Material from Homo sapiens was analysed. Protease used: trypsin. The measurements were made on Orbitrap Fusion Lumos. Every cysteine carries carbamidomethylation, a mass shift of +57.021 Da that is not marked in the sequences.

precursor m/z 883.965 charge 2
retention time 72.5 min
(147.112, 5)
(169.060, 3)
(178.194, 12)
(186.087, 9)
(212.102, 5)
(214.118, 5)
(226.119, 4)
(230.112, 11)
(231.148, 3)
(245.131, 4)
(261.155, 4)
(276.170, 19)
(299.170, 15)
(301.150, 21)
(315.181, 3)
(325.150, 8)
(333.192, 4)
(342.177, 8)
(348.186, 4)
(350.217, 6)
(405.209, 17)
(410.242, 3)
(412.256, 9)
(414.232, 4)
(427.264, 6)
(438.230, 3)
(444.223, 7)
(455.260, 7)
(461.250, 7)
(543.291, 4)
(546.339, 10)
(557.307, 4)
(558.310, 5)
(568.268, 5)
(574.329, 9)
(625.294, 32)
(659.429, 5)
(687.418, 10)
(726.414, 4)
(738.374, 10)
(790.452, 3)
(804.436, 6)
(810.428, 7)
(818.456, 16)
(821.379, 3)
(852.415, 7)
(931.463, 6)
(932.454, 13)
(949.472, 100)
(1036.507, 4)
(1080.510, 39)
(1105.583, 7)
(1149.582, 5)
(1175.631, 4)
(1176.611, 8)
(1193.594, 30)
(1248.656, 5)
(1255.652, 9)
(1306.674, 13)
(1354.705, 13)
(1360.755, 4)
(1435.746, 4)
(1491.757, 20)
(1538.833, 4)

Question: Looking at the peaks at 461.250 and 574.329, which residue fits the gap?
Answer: The spacing comes out at 113.079. That corresponds to leucine or isoleucine (L/I), residue mass 113.084.

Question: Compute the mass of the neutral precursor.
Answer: 1765.915 Da = 2 × (m/z − 1.00728).

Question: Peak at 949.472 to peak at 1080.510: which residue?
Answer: The distance between the peaks is 131.038, which fits the residue mass of methionine (M), 131.040.

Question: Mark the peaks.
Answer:
949.472  y9
1080.510  y10
625.294  y6
1193.594  y11
1491.757  y14
276.170  b2
405.209  y4
818.456  b7
299.170  GQI internal
1306.674  y12
932.454  y9-NH3
687.418  b6
546.339  a5
738.374  y7
186.087  GQ internal
574.329  b5
412.256  GQIL internal
444.223  b4-NH3
852.415  y8
810.428  y15²⁺
461.250  b4
931.463  y9-H2O
427.264  KGQI internal
147.112  y1
568.268  y5
212.102  PN internal
333.192  b3
348.186  y3
557.307  b5-NH3
261.155  y2
245.131  LM internal
315.181  b3-H2O

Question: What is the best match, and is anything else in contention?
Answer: FKGQILMPNIGYGSNK (99%)

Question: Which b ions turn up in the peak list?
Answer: b2, b3, b4, b5, b6 and b7.